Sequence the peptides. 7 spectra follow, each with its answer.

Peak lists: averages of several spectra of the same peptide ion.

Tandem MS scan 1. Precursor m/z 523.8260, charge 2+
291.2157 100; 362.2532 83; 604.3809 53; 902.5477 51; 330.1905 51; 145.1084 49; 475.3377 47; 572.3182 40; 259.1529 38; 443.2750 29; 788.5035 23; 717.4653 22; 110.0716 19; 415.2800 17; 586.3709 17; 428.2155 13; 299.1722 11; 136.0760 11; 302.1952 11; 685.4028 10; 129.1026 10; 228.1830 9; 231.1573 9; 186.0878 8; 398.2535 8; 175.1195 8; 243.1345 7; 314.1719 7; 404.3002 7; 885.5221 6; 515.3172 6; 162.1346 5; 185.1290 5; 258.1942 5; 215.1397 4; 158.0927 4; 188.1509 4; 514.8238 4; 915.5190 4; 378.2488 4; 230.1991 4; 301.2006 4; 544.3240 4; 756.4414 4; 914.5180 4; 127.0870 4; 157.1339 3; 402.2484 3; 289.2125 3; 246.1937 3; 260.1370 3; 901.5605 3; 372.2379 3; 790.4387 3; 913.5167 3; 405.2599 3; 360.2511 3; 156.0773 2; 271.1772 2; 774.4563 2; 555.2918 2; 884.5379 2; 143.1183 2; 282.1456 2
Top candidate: [iTRAQ4plex]-NAIEIAK[iTRAQ4plex] [very high]
Cleavages seen: 6 of 6
Labelled peaks: intact tag = 145.1084 | int(AI-CO) = 157.1339 | int(AI) = 185.1290 | int(IE-CO) = 215.1397 | a1 = 231.1573 | int(IE) = 243.1345 | b1 = 259.1529 | y1 = 291.2157 | a2 = 302.1952 | int(AIE) = 314.1719 | b2 = 330.1905 | y2 = 362.2532 | a3 = 415.2800 | b3 = 443.2750 | y3 = 475.3377 | precursor-H2O²⁺ = 514.8238 | precursor-NH3²⁺ = 515.3172 | a4 = 544.3240 | b4-NH3 = 555.2918 | b4 = 572.3182 | y4-H2O = 586.3709 | y4 = 604.3809 | b5 = 685.4028 | y5 = 717.4653 | b6 = 756.4414 | y6 = 788.5035

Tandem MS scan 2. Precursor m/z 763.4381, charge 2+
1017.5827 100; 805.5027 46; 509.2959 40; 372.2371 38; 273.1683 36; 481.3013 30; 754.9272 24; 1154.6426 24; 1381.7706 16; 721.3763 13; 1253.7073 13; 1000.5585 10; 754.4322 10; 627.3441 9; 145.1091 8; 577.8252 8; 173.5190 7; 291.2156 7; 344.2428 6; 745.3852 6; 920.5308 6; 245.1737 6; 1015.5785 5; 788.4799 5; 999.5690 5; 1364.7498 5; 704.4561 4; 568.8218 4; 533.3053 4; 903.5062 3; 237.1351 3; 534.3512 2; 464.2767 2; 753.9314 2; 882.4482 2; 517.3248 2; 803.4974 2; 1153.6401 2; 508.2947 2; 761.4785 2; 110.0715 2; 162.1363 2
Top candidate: [iTRAQ4plex]-QVHPDTGISRK[iTRAQ4plex] [very high]
Cleavages seen: 8 of 10
Labelled peaks: H immonium = 110.0715 | intact tag = 145.1091 | int(VH) = 237.1351 | a1 = 245.1737 | b1 = 273.1683 | y1 = 291.2156 | a2 = 344.2428 | b2 = 372.2371 | a3 = 481.3013 | b3 = 509.2959 | y3-NH3 = 517.3248 | y3 = 534.3512 | y9-H2O²⁺ = 568.8218 | y9²⁺ = 577.8252 | y5 = 704.4561 | b5 = 721.3763 | precursor-H2O²⁺ = 754.4322 | precursor-NH3²⁺ = 754.9272 | y6-NH3 = 788.4799 | y6 = 805.5027 | y7-NH3 = 903.5062 | y7 = 920.5308 | y8-H2O = 999.5690 | y8-NH3 = 1000.5585 | y8 = 1017.5827 | y9 = 1154.6426 | y10 = 1253.7073

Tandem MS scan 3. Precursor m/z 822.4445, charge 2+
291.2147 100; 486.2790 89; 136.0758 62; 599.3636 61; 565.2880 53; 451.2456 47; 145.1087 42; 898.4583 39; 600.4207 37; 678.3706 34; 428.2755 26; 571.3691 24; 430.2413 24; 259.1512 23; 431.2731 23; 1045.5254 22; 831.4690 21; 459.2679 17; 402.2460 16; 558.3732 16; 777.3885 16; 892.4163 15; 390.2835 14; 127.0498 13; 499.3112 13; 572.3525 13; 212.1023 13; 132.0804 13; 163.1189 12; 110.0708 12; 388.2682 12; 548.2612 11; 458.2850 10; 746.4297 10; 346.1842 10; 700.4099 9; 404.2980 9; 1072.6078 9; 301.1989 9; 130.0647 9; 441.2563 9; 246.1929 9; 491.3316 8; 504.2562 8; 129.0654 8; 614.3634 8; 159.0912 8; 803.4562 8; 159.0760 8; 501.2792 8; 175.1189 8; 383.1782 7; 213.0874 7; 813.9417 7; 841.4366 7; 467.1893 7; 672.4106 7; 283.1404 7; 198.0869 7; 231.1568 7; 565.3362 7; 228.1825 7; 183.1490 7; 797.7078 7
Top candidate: [iTRAQ4plex]-NINLFGYLNC[Carbamidomethyl]K[iTRAQ4plex] [very high]
Cleavages seen: 9 of 10
Labelled peaks: Y immonium = 136.0758 | intact tag = 145.1087 | a1 = 231.1568 | b1 = 259.1512 | y1 = 291.2147 | y2 = 451.2456 | a3 = 458.2850 | b3 = 486.2790 | y3-NH3 = 548.2612 | y3 = 565.2880 | a4 = 571.3691 | b4 = 599.3636 | y4 = 678.3706 | b5 = 746.4297 | b6 = 803.4562 | y5 = 841.4366 | y6 = 898.4583 | y7 = 1045.5254

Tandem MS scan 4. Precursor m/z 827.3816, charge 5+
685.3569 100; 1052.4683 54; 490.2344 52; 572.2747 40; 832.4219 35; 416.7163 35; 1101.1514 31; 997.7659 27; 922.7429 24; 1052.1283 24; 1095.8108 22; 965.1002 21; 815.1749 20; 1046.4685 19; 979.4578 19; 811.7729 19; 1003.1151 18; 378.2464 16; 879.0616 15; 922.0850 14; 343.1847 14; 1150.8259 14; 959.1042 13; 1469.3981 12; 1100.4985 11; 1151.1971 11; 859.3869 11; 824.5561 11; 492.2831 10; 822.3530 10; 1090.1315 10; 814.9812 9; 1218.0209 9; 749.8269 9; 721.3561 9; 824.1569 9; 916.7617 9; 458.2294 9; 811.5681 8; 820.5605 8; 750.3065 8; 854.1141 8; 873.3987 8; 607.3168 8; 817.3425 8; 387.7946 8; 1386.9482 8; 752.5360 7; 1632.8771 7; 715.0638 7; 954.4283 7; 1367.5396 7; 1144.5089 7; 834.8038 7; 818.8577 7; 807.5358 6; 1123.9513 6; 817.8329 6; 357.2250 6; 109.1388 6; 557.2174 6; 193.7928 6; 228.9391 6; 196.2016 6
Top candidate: [iTRAQ4plex]-SPENLFM[Oxidation]FDQEYNINEDHK[iTRAQ4plex]GEINNNDNDNSK[iTRAQ4plex] [high]
Cleavages seen: 12 of 30
Labelled peaks: y2 = 378.2464 | b3 = 458.2294 | y3 = 492.2831 | b4 = 572.2747 | y4 = 607.3168 | b5 = 685.3569 | y5 = 721.3561 | b6 = 832.4219 | y20³⁺ = 879.0616 | y21³⁺ = 922.0850 | b7 = 979.4578 | y23³⁺ = 1003.1151 | y8-H2O = 1046.4685 | y24³⁺ = 1052.1283 | y24³⁺ M+1 = 1052.4683 | y25³⁺ = 1101.1514

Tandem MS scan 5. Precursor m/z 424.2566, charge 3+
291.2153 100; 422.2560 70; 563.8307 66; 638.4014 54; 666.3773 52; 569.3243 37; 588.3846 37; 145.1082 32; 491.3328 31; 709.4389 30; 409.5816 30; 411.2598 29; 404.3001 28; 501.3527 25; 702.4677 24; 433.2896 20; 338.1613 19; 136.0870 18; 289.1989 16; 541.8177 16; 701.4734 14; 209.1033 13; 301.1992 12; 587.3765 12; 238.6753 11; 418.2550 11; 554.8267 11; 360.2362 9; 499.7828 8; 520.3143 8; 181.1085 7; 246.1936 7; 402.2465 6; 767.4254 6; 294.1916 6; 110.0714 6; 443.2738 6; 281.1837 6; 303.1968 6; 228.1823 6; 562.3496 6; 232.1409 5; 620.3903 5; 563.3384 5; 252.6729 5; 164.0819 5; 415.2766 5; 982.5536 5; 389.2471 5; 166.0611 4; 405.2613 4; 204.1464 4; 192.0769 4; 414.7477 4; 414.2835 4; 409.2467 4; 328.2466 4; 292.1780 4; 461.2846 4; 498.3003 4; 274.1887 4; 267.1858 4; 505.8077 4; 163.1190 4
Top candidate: [iTRAQ4plex]-SK[iTRAQ4plex]TPFMK[iTRAQ4plex] [very high]
Cleavages seen: 6 of 6
Labelled peaks: intact tag = 145.1082 | a1 = 204.1464 | b1 = 232.1409 | b2²⁺ = 252.6729 | y1-NH3 = 274.1887 | y1 = 291.2153 | b3-H2O²⁺ = 294.1916 | b3²⁺ = 303.1968 | precursor-H2O³⁺ = 418.2550 | y2 = 422.2560 | y6²⁺ = 520.3143 | y3 = 569.3243 | b3-H2O = 587.3765 | y4 = 666.3773 | y5 = 767.4254

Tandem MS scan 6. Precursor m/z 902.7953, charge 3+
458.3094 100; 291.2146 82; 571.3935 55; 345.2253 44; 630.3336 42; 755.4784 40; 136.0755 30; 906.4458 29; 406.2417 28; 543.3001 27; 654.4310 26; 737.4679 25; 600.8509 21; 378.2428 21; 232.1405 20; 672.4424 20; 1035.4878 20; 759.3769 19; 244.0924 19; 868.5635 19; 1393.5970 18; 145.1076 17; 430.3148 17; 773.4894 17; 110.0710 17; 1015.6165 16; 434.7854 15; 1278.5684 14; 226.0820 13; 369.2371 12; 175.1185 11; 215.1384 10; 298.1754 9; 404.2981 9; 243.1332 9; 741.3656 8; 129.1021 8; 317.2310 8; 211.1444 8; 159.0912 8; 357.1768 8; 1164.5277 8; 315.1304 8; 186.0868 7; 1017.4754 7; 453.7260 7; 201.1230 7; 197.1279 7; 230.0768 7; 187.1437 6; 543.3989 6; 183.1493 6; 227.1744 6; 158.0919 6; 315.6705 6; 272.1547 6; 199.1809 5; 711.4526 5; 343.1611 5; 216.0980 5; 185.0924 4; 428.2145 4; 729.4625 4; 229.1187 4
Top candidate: [iTRAQ4plex]-SILITTIENALDNEEFESHDK[iTRAQ4plex] [very high]
Cleavages seen: 17 of 20
Labelled peaks: H immonium = 110.0710 | intact tag = 145.1076 | int(NA-CO) = 158.0919 | int(NA) = 186.0868 | int(IT-CO) = 187.1437 | int(IT-H2O) = 197.1279 | int(IL-CO) = 199.1809 | int(LD-CO) = 201.1230 | int(IT) = 215.1384 | int(EN-CO) = 216.0980 | int(EN-H2O) = 226.0820 | int(IL) = 227.1744 | int(LD) = 229.1187 | int(DN) = 230.0768 | b1 = 232.1405 | int(IE) = 243.1332 | int(EN) = 244.0924 | y3²⁺ = 272.1547 | y1 = 291.2146 | int(ENA) = 315.1304 | y4²⁺ = 315.6705 | a2 = 317.2310 | int(LDN) = 343.1611 | b2 = 345.2253 | int(IEN) = 357.1768 | y2 = 406.2417 | int(IENA) = 428.2145 | a3 = 430.3148 | y6²⁺ = 453.7260 | b3 = 458.3094 | y3 = 543.3001 | a4 = 543.3989 | b4 = 571.3935 | y4 = 630.3336 | b5-H2O = 654.4310 | b5 = 672.4424 | y5-H2O = 741.3656 | b6-H2O = 755.4784 | y5 = 759.3769 | b6 = 773.4894 | b7-H2O = 868.5635 | y6 = 906.4458 | b8 = 1015.6165 | y7-H2O = 1017.4754 | y7 = 1035.4878 | y8 = 1164.5277 | y9 = 1278.5684 | y10 = 1393.5970

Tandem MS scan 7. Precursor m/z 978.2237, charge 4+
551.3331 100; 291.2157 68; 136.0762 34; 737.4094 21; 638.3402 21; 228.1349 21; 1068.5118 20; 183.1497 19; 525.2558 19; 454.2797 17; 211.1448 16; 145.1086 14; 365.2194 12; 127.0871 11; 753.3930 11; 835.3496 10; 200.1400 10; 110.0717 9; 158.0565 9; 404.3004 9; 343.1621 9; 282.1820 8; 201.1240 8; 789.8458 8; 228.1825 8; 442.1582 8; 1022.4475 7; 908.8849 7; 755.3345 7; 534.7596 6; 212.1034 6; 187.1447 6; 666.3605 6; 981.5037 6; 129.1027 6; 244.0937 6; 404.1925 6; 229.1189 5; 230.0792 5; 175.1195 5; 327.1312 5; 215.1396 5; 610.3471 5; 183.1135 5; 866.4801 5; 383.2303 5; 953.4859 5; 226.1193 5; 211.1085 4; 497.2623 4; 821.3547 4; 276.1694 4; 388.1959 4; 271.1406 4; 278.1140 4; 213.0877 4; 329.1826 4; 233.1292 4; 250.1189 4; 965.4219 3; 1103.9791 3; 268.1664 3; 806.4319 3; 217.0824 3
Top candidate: [iTRAQ4plex]-NEHLVSEDPNDDC[Carbamidomethyl]FINYPLATINLDISDPYK[iTRAQ4plex] [very high]
Cleavages seen: 19 of 30
Species: Plasmodium falciparum
Labelled peaks: H immonium = 110.0717 | Y immonium = 136.0762 | intact tag = 145.1086 | int(IS-H2O) = 183.1135 | int(PL-CO) = 183.1497 | int(TI-CO) = 187.1447 | int(IN-CO) = 200.1400 | int(IS) = 201.1240 | int(PL) = 211.1448 | int(PN) = 212.1034 | int(DP) = 213.0877 | int(TI) = 215.1396 | int(SE) = 217.0824 | int(IN) = 228.1349 | int(LD) = 229.1189 | int(ND) = 230.0792 | int(NY-CO) = 250.1189 | y3²⁺ = 276.1694 | int(NY) = 278.1140 | int(PLA) = 282.1820 | y1 = 291.2157 | int(DPN) = 327.1312 | int(TIN) = 329.1826 | int(NLD) = 343.1621 | int(PLAT) = 383.2303 | b2 = 388.1959 | int(DPND) = 442.1582 | y2 = 454.2797 | a3 = 497.2623 | b3 = 525.2558 | b8²⁺ = 534.7596 | y3 = 551.3331 | a4 = 610.3471 | b4 = 638.3402 | y4 = 666.3605 | b5 = 737.4094 | y5 = 753.3930 | b12²⁺ = 755.3345 | b6-H2O = 806.4319 | b13²⁺ = 835.3496 | y6 = 866.4801 | b14²⁺ = 908.8849 | b7 = 953.4859 | b15²⁺ = 965.4219 | y7 = 981.5037 | b16²⁺ = 1022.4475 | b8 = 1068.5118 | b17²⁺ = 1103.9791

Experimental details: Sample: Plasmodium falciparum. Fragmentation mode: HCD.